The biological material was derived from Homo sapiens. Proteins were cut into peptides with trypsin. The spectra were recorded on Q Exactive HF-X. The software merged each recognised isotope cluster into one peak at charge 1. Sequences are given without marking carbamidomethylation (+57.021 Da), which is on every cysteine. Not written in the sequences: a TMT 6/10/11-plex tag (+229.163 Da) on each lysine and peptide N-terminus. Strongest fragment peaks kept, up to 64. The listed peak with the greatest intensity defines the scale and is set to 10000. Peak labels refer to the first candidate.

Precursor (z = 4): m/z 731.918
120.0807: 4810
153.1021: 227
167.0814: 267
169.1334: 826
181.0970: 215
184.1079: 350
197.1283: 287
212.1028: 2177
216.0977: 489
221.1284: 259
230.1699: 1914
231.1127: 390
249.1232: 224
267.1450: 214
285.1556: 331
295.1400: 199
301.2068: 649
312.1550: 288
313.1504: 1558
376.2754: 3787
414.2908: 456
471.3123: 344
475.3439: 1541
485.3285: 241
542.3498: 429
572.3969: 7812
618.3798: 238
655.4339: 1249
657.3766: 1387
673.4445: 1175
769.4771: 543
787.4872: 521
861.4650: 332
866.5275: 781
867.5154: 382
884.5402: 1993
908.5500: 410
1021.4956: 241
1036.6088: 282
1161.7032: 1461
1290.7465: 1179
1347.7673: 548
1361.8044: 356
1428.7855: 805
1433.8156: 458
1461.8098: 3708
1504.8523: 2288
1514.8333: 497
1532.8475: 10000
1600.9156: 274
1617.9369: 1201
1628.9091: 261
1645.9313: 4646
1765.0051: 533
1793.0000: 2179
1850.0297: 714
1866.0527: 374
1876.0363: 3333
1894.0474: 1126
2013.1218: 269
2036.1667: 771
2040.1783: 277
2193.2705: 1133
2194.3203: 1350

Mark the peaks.
mz,ion
120.08,Imm-F
169.13,PV-CO internal
184.11,PN-CO internal
197.13,PV internal
212.10,PN internal
216.10,NT internal
221.13,FT-CO internal
230.17,intact tag
231.11,FT-H2O internal
249.12,FT internal
295.14,PNT-H2O internal
301.21,b1
313.15,PNT internal
376.28,y1
414.29,b2
475.34,y2
542.35,b3
572.40,y3
655.43,y4-H2O
657.38,b4
673.44,y4
769.48,y5-H2O
787.49,y5
866.53,y6-H2O
867.52,y6-NH3
884.54,y6
1161.70,b6
1290.75,b7
1347.77,b8
1433.82,a9
1461.81,b9
1504.85,a10
1514.83,b10-H2O
1532.85,b10
1617.94,a11
1628.91,b11-NH3
1645.93,b11
1765.01,a12
1793.00,b12
1866.05,a13
1876.04,b13-H2O
1894.05,b13

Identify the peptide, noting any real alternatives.
ALQDFKEGNAIFTFPNTPVK
Conf.: confident, 99%
Alternatives: none found

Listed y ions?
y1, y2, y3, y4, y5 and y6.

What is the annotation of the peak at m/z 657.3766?
Peak at m/z 657.3766, assigned b4: the first 4 residues (ALQD), charge 1+.